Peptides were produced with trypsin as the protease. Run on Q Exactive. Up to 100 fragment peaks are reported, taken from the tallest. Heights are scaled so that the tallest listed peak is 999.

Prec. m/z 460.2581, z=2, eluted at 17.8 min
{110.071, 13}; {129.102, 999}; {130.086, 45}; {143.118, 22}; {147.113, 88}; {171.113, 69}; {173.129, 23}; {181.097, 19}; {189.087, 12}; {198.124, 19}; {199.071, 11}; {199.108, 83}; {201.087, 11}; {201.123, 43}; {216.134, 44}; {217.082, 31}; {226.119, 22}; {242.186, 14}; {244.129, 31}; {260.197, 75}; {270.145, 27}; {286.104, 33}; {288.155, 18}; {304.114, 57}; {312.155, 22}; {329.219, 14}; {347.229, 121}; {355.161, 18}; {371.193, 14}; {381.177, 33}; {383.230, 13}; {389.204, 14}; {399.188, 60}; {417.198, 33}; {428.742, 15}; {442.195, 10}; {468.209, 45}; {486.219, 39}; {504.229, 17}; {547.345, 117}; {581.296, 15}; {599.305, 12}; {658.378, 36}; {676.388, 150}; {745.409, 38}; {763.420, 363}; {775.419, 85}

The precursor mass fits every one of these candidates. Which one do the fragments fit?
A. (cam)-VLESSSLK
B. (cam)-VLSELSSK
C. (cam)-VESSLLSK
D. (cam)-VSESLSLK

(cam)-VSESLSLK, candidate D.

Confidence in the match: high, 85%
Explained peaks: {"129.102": "a1", "130.086": "y1-NH3", "147.113": "y1", "173.129": "internal SL-CO", "189.087": "internal SE-CO", "199.071": "internal SE-H2O", "201.123": "internal SL", "216.134": "a2", "217.082": "internal SE", "226.119": "b2-H2O", "242.186": "y2-H2O", "244.129": "b2", "260.197": "y2", "270.145": "internal SLS-H2O", "286.104": "internal SES-H2O", "288.155": "internal SLS", "304.114": "internal SES", "329.219": "y3-H2O", "347.229": "y3", "355.161": "b3-H2O", "417.198": "internal SESL", "442.195": "b4-H2O", "547.345": "y5", "658.378": "y6-H2O", "676.388": "y6", "745.409": "y7-H2O", "763.420": "y7"}